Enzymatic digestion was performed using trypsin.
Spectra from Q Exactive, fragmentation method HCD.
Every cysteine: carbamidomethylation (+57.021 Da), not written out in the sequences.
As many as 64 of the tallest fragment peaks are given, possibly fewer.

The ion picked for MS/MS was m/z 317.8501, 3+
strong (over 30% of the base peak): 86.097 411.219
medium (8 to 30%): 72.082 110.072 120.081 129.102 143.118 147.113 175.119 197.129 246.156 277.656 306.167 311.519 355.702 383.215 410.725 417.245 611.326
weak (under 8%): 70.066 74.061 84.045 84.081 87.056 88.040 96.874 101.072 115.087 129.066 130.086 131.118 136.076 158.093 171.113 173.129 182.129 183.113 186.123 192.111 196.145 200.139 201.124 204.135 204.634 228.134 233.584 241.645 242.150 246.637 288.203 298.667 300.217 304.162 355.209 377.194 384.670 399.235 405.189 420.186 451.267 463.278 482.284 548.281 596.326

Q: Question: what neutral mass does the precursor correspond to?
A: 950.528 Da, the result of (m/z minus 1.00728) times 3.

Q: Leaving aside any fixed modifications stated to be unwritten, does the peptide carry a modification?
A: No, none to report.

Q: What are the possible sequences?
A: QILDVHAR (0.95)

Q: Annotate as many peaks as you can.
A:
- 86.097: imm(L/I)
- 72.082: imm(V)
- 175.119: y1
- 355.702: y6^2+
- 110.072: imm(H)
- 383.215: y3
- 246.156: y2
- 84.045: imm(Q-NH3)
- 192.111: y3^2+
- 482.284: y4
- 242.150: b2
- 88.040: imm(D)
- 101.072: a1
- 241.645: y4^2+
- 158.093: y1-NH3

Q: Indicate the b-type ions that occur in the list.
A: b2.

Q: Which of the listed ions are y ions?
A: y1, y2, y3, y4 and y6.